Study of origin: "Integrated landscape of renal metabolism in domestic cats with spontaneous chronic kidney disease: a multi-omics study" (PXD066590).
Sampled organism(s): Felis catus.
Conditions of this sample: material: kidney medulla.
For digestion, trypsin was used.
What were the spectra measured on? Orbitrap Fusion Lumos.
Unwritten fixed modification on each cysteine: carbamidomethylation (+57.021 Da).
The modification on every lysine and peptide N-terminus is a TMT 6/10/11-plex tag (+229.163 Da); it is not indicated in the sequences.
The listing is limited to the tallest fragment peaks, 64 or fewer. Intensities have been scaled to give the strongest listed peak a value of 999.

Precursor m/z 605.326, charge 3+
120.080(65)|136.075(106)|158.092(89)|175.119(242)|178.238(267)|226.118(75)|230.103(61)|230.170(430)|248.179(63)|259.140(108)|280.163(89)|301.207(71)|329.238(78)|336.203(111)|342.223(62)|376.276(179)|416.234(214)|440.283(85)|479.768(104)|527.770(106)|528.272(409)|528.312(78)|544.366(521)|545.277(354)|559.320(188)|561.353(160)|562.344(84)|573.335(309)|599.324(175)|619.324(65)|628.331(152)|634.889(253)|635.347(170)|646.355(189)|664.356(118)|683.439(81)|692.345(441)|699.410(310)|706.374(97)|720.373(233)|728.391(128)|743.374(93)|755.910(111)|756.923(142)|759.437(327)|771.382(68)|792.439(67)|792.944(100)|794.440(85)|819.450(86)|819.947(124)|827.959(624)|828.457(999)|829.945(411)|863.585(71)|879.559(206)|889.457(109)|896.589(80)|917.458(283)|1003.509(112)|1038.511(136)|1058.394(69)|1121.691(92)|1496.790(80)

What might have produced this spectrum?
- VYYREDLSPSVTR: 0.99

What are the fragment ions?
136.08 (Y immonium), 158.09 (y1-17), 175.12 (y1), 230.17 (cleaved tag), 259.14 (y2-17), 280.16 (y5^2+), 329.24 (b1), 528.27 (b6^2+), 559.32 (y5), 599.32 (parent-18^3+), 619.32 (b8-18^2+), 628.33 (b8^2+), 646.36 (y6), 720.37 (b10^2+), 743.37 (y12^2+), 759.44 (y7), 794.44 (b4-17), 1003.51 (y9), 1038.51 (b6-17)

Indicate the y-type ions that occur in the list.
y1, y5, y6, y7, y9 and y12.

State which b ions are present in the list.
b1, b6, b8 and b10.

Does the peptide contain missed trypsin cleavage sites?
After R4; 1 in total.

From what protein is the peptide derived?
Nidogen 1 (NID1, A0ABI7YTU5), residues 120 to 132.